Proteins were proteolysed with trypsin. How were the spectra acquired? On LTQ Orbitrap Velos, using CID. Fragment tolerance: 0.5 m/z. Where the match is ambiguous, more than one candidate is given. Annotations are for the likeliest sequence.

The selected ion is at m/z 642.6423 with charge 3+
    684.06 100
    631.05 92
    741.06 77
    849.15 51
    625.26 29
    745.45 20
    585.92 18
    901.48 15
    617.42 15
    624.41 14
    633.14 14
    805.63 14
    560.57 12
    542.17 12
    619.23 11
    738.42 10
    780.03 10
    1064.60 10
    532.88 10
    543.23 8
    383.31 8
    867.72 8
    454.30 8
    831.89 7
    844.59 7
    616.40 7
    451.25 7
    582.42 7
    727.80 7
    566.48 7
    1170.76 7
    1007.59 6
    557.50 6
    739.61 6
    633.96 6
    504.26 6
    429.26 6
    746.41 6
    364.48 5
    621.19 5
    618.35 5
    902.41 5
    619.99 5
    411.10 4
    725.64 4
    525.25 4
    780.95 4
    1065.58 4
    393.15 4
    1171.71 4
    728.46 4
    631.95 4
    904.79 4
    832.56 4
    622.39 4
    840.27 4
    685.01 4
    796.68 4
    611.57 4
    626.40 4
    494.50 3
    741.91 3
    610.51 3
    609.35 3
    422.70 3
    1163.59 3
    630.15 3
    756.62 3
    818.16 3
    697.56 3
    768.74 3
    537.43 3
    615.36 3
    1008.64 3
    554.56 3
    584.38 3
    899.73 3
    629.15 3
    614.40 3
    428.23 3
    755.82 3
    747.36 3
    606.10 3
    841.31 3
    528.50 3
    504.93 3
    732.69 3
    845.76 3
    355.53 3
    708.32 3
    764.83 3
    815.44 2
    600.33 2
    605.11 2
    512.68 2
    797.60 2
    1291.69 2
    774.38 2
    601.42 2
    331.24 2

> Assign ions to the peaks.
383.31 = y_3+, 428.23 = b_4-H2O+, 429.26 = b_4-NH3+, 454.30 = y_4+, 532.88 = b_9-H2O++, 542.17 = b_9++ or b_5-H2O+, 585.92 = y_9++, 617.42 = y_5+, 618.35 = y_5+ M+1, 684.06 = y_11++, 738.42 = b_7-H2O+, 739.61 = b_7-H2O+ M+1, 741.06 = y_12++, 745.45 = y_6+, 746.41 = y_6+ M+1, 805.63 = y_13++, 844.59 = y_7+, 845.76 = y_7+ M+1, 849.15 = y_14++, 901.48 = b_8-H2O+, 902.41 = b_8-H2O+ M+1, 1007.59 = y_8+, 1008.64 = y_8+ M+1, 1064.60 = b_9-H2O+

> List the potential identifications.
QTSENPVYYVQYAHAR
Assignment confidence: confident

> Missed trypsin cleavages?
No missed cleavages.

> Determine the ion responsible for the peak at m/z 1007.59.
Peak m/z 1007.59 -> y_8+: the last 8 residues (YVQYAHAR), charge 1+.

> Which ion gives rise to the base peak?
Assignment for m/z 684.06: y_11++, i.e. the last 11 residues (PVYYVQYAHAR), charge 2+.

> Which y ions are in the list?
y3, y4, y5, y6, y7, y8, y9, y11, y12, y13 and y14.